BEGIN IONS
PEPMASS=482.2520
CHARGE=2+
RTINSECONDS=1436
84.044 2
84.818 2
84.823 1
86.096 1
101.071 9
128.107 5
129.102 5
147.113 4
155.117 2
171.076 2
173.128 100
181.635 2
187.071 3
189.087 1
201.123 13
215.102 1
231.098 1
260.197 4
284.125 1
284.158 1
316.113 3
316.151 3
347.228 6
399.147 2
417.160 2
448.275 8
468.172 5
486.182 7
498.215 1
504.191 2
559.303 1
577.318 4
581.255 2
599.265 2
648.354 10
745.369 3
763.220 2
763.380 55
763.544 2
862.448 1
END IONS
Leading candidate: TVDAETSLK
Certainty: high, 99%
Modified residues: none | Calculated monoisotopic mass: 962.4920 Da | Precursor mass error: -2.7 ppm | Share of listed intensity explained: 85% | Cleavages seen: 8 of 8 | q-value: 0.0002
Marked peaks: immonium E-H2O 84.044, immonium L/I 86.096, y_1-H2O 129.102, y_1 147.113, internal TS-H2O 171.076, a_2 173.128, internal DA 187.071, internal TS 189.087, b_2 201.123, internal VD 215.102, internal ET 231.098, y_2 260.197, internal DAE 316.113, b_3 316.151, y_3 347.228, internal DAET 417.160, y_4 448.275, b_5-H2O 498.215, y_5-H2O 559.303, y_5 577.318, b_6-H2O 599.265, y_6 648.354, y_7-H2O 745.369, y_7 763.380, y_8 862.448

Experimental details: The analysed material came from Arabidopsis thaliana. Recorded for this sample: genotype: DCS2 overexpression (YFP tag); treatment: immunoprecipitation bait DCS2 (YFP tag). Enzyme used for proteolysis: trypsin. For these measurements the instrument was Orbitrap Fusion and fragmentation was done by HCD.